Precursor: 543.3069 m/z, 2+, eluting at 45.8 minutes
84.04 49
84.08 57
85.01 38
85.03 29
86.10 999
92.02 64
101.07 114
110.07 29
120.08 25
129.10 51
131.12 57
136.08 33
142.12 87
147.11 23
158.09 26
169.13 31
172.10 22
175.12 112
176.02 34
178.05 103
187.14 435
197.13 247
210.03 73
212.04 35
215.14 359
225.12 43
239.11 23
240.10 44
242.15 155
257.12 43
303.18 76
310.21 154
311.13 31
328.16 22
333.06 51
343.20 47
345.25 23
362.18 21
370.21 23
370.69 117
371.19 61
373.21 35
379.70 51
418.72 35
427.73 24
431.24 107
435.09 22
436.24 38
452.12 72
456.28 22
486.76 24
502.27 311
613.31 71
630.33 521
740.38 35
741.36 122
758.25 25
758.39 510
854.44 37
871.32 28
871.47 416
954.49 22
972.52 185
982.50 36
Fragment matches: 175.12 -> y1+; 303.18 -> y2+; 431.24 -> y3+; 502.27 -> y4+; 630.33 -> y5+; 758.39 -> y6+; 379.70 -> y6++; 871.47 -> y7+; 436.24 -> y7++; 972.52 -> y8+; 486.76 -> y8++; 215.14 -> b2+; 456.28 -> b4+; 158.09 -> y1-NH3+; 741.36 -> y6-NH3+; 371.19 -> y6-NH3++; 854.44 -> y7-NH3+; 427.73 -> y7-NH3++; 197.13 -> b2-H2O+; 310.21 -> b3-H2O+; 187.14 -> a2+; 242.15 -> int LQ; 257.12 -> int QQ; 328.16 -> int QQA; 343.20 -> int TLQ; 370.21 -> int LQQ; 84.04 -> Imm-Q-NH3; 86.10 -> Imm-L/I; 101.07 -> Imm-Q
Best hit: ITLQQAQQR
Conf.: 99%
Modified residues: none | Chemical formula: C45H80N16O15 | Theoretical neutral mass: 1084.5989 Da | Intensity explained: 78% | Source protein: GH06923p (Reps, Q8MQS4) | Location: 753-761 | Order not shown by the fragments: none

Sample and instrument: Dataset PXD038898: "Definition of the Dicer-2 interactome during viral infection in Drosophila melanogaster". Sample from Drosophila melanogaster. The sample: material: whole adult flies; extract: anti-GFP immunoprecipitate. Proteins were digested with trypsin. The data come from Q Exactive.